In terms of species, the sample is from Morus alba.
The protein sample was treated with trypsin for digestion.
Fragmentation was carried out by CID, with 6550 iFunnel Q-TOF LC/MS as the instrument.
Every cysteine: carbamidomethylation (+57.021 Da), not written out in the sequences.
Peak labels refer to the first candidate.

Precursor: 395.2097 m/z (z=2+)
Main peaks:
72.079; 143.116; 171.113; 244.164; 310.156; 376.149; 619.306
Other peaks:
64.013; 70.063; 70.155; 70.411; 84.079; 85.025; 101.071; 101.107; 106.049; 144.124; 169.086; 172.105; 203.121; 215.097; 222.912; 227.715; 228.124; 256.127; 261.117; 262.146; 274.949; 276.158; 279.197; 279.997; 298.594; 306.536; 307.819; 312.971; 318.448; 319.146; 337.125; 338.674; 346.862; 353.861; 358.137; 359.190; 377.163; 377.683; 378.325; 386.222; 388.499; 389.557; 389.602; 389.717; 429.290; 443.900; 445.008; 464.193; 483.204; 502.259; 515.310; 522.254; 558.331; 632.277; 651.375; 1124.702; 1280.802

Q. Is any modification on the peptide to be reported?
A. None.

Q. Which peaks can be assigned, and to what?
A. 70.063 is imm P, 72.079 is imm V, 101.107 is imm K, 143.116 is a2, 171.113 is b2, 244.164 is y2, 310.156 is y5^2, 359.190 is y3, 376.149 is int(PYD), 522.254 is y4, 619.306 is y5

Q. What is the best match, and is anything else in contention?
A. AVPYDPK (0.85)

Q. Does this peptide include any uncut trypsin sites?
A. Missed cleavages: none.

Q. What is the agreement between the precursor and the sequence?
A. Calculated m/z 395.2107 implies an error of -2.5 ppm.